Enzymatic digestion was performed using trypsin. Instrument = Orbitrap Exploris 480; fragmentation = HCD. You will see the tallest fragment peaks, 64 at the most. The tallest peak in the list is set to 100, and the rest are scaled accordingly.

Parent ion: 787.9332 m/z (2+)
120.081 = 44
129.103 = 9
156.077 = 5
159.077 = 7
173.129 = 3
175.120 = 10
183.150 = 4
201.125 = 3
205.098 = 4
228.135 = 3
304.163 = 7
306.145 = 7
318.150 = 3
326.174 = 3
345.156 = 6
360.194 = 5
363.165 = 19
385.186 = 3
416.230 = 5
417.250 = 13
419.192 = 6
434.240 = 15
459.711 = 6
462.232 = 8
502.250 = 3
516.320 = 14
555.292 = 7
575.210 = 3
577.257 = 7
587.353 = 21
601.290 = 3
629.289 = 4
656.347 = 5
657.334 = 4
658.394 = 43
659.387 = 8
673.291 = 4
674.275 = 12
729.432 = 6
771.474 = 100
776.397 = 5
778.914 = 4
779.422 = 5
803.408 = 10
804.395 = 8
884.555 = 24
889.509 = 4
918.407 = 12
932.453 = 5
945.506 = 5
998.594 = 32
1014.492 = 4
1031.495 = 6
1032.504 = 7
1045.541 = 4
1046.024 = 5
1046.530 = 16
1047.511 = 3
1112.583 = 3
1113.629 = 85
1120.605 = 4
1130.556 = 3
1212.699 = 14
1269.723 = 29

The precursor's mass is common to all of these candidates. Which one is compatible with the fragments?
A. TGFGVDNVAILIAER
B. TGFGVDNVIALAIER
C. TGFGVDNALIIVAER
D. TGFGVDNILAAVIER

Candidate D: TGFGVDNILAAVIER.

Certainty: 0.99
Annotated peaks:
120.08 → imm(F)
159.08 → b(2)
175.12 → y(1)
205.10 → GF internal
228.14 → NI internal
304.16 → y(2)
306.15 → b(3)
345.16 → b(4)-H2O
363.17 → b(4)
417.25 → y(3)
419.19 → FGVD internal
434.24 → a(5)
462.23 → b(5)
516.32 → y(4)
577.26 → b(6)
587.35 → y(5)
658.39 → y(6)
673.29 → b(7)-H2O
674.28 → b(7)-NH3
771.47 → y(7)
776.40 → a(8)
778.91 → prec-H2O++
779.42 → prec-NH3++
804.40 → b(8)
884.56 → y(8)
998.59 → y(9)
1113.63 → y(10)
1212.70 → y(11)
1269.72 → y(12)